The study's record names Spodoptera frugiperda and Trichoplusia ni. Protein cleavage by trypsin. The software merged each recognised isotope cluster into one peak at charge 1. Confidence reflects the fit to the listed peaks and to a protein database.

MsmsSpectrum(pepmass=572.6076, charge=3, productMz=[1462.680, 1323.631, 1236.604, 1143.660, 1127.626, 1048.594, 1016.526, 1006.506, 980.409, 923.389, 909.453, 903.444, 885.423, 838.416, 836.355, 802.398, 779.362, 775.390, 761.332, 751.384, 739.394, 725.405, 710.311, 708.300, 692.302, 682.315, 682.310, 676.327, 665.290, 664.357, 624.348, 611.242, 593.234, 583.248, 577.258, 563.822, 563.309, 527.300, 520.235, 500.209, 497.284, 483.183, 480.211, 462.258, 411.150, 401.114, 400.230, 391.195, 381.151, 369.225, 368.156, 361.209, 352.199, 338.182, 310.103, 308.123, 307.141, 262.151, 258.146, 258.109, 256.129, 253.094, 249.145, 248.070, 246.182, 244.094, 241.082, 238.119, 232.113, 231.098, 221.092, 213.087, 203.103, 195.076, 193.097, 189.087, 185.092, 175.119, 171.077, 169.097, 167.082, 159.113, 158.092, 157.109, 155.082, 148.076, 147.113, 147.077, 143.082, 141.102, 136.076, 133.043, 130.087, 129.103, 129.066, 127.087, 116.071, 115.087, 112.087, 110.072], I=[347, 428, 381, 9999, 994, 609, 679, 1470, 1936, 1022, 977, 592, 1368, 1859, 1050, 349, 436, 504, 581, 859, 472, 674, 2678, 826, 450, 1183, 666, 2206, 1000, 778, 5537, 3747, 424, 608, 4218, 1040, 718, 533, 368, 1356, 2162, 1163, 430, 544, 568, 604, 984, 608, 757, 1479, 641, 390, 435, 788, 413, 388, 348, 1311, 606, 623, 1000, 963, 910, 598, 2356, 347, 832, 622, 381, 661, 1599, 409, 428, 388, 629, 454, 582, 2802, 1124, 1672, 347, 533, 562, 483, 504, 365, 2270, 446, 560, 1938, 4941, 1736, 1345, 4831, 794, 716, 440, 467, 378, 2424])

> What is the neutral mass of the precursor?
In daltons, 1714.801, from (m/z − 1.00728) × 3.

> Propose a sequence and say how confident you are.
TEHDQVPASSTTTDVK [almost certain]

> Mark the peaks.
147.113 y1 | 246.182 y2 | 361.209 y3 | 462.258 y4 | 563.309 y5 | 664.357 y6 | 751.384 y7 | 838.416 y8 | 909.453 y9 | 1006.506 y10 | 231.098 b2 | 368.156 b3 | 483.183 b4 | 611.242 b5 | 710.311 b6 | 577.258 b11 2+ | 129.103 y1-H2O | 130.087 y1-NH3 | 213.087 b2-H2O | 593.234 b5-H2O | 692.302 b6-H2O | 203.103 a2 | 583.248 a5 | 682.315 a6 | 238.119 internal-PAS-H2O | 256.129 internal-PAS | 381.151 internal-HDQ | 110.072 imm(H)

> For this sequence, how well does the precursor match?
We calculate m/z 572.6076, so the error is 0.0 ppm.